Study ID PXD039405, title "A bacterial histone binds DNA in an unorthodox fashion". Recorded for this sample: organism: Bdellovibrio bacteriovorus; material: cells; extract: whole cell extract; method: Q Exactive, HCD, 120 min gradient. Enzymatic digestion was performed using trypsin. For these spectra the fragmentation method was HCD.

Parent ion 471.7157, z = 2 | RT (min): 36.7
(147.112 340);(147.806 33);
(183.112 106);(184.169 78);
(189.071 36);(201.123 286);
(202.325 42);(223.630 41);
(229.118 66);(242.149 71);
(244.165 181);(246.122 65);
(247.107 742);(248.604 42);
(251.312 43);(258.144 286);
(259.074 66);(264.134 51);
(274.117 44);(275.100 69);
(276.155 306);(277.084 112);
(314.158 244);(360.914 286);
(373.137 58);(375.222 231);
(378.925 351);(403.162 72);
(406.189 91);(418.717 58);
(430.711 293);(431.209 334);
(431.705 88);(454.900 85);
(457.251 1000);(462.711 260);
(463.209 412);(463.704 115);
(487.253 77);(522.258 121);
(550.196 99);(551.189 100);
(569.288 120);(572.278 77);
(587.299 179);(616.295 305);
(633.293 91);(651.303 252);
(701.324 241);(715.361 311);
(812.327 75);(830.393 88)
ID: QYEM(+15.99)VEK
Probability correct: 0.99
Other contenders: none
PTMs: oxidation on M4
Formula: C40H63N9O15S
Calculated monoisotopic mass: 941.4164 Da
Mass error: +0.4 ppm
Intensity explained: 26%
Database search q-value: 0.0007
From protein: Adventurous gliding motility protein U (B9G79_11430, A0A1Z3N9J3)
Location: 1020-1026
Measured neutral mass: 941.417 Da
Fragment assignments: y1 147.112; y2-H2O 258.144; a2 264.134; b2-H2O 274.117; b2-NH3 275.100; y2 276.155; y3 375.222; b3-H2O 403.162; precursor-H2O²⁺ 462.711; y4 522.258; b4-H2O 550.196; y5-CH4SO 587.299; y5-H2O 633.293; y5 651.303